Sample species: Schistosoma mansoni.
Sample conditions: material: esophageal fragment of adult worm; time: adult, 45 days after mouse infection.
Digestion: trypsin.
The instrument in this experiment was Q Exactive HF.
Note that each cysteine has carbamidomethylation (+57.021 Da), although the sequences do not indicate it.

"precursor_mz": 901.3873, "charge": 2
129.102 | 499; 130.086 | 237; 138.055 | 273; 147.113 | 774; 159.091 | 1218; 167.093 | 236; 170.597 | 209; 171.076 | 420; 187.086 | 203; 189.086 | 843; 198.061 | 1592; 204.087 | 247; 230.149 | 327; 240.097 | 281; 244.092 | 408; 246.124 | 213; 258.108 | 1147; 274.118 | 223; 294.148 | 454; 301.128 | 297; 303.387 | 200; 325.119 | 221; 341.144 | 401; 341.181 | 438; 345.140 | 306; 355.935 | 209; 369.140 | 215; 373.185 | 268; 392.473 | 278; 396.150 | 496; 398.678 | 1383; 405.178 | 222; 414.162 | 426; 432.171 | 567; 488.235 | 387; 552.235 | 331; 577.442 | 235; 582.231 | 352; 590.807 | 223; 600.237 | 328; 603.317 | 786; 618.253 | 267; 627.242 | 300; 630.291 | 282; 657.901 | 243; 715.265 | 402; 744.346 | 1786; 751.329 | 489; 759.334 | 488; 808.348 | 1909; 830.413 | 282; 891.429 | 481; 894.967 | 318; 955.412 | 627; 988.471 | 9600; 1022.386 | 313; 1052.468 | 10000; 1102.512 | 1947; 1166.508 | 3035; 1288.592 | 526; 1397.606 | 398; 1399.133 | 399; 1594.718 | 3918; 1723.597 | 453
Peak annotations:
147.113,y1
294.148,y2
552.235,y4
751.329,y6
808.348,y7
955.412,y8
1052.468,y9
1166.508,y10
189.086,b2
129.102,y1-H2O
130.086,y1-NH3
230.149,y2-CH4SO
405.178,y3-H2O
488.235,y4-CH4SO
744.346,y7-CH4SO
988.471,y9-CH4SO
1102.512,y10-CH4SO
1288.592,y11-CH4SO
171.076,b2-H2O
258.108,b3-H2O
345.140,b4-H2O
432.171,b5-H2O
618.253,b6-H2O
246.124,internal SW-CO
274.118,internal SW
301.128,internal WN
373.185,internal PFGA
159.091,immonium W
Assignment: STSSSWNPFGAQEEM(ox)K
Confidence: 99%
Alternative assignments: nothing close
Precursor mass error: -1.3 ppm | Matched intensity: 68% | Cleavages seen: 9 of 15 | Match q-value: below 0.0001 | Order not fixed by the main ion series: S1-T2, S3-W6, A11-Q12